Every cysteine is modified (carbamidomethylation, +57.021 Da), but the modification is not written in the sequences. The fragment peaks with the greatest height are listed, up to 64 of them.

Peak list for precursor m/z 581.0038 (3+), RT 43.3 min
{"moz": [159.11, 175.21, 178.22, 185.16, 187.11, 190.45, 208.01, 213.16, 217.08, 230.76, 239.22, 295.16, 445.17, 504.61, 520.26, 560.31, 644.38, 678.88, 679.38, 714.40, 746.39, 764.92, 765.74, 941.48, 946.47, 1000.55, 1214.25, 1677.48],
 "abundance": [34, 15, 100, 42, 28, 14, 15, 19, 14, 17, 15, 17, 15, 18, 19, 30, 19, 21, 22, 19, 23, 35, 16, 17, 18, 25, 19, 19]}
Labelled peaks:
| m/z | ion |
|---|---|
| 644.38 | y5 |
| 1000.55 | y8 +NEL |
| 678.88 | y12^2 |
| 714.40 | y13^2 +A |
| 764.92 | y14^2 +T |
| 213.16 | b2 +VL |
| 185.16 | a2 |
| 679.38 | y12^2 iso1 |
Peptide candidates: {"VLTATAALNELNLNKR": "90%"}
Modifications: none; Calculated mass: 1739.9894 Da; Mass error: +0.1 ppm; Bonds covered: 5 of 15; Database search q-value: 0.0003; Observed mass: 1739.990 Da; Order taken from the database: V1-L2, T5-L8, N9-L11, N12-R16

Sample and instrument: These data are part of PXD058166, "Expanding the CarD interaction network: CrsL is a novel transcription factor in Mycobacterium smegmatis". Sample organism: Mycolicibacterium smegmatis. Recorded for this sample: material: cells; genotype: wild type (untagged); time: stationary phase (24 h); medium: Middlebrook 7H9 with 0.2% glycerol and 0.05% Tween 80; extract: anti-FLAG immunoprecipitation eluate. The enzyme used for digestion was trypsin. The instrument was Orbitrap Fusion Lumos, and the fragmentation method was HCD.